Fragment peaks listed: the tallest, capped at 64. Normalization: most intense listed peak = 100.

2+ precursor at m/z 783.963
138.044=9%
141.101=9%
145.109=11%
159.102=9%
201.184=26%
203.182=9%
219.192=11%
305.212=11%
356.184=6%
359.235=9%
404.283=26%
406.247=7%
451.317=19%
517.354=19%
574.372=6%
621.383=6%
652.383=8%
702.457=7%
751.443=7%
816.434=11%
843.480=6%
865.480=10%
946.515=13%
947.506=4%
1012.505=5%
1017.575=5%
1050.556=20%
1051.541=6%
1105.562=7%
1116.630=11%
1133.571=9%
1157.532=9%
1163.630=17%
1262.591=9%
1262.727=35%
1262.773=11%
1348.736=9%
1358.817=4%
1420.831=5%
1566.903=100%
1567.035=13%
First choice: (itraq8)-VIGQDEAVK(itraq8) [95%]
Modified residues: an iTRAQ 8-plex tag on the N-terminus and an iTRAQ 8-plex tag on K9; Explained intensity: 22%; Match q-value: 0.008; Measured neutral mass: 1565.911 Da
Explained peaks: {"451.317": "y1", "865.480": "y5", "1050.556": "y7", "404.283": "b1", "702.457": "b4", "946.515": "b6", "1116.630": "b8", "305.212": "tag ion"}

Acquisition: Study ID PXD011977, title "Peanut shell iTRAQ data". This one is from Arachis hypogaea. Recorded for this sample: run type: fraction series; material: shell; extract: high-pH reversed-phase peptide fraction; itraq channels: mixed treatment conditions. The sample was digested using trypsin. The mass spectrometer was TripleTOF 5600.